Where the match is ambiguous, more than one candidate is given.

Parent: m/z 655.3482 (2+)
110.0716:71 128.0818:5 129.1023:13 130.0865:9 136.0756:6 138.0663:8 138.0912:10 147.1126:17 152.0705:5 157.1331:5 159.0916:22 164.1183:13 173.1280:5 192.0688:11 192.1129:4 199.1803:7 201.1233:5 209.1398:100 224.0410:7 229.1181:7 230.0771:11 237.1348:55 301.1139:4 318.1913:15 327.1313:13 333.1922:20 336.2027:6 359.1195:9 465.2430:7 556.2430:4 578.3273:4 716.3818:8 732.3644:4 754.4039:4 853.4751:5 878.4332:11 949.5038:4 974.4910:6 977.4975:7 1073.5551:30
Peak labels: 110.0716 -> immonium H, 129.1023 -> y1-H2O, 130.0865 -> y1-NH3, 147.1126 -> y1, 159.0916 -> immonium W, 201.1233 -> internal VE-CO, 209.1398 -> a2, 229.1181 -> internal VE, 230.0771 -> internal ND, 237.1348 -> b2, 301.1139 -> internal AND, 318.1913 -> b3-H2O, 333.1922 -> y2, 336.2027 -> b3, 465.2430 -> b4, 578.3273 -> b5, 732.3644 -> y6, 878.4332 -> b8, 949.5038 -> a9, 974.4910 -> y8, 977.4975 -> b9, 1073.5551 -> y9
Peptide call: HVVEIANDVWK [0.99]
Modifications: none; Theoretical neutral mass: 1308.6826 Da; Precursor mass error: -0.6 ppm; Share of listed intensity explained: 77%; Cleavages seen: 7 of 10; Source protein: Uncharacterized protein YxjG (yxjG, P42318); Residues: 368-378; Organism: Bacillus subtilis; Precursor neutral mass: 1308.682 Da; Stretches of unproven order: H1-V2, A6-D8

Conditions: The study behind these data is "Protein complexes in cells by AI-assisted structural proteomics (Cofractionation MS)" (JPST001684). Source species: Bacillus subtilis subsp. subtilis str. 168. Sample conditions: strain: 168. The protein sample was treated with trypsin for digestion. Analysis was carried out on Q Exactive.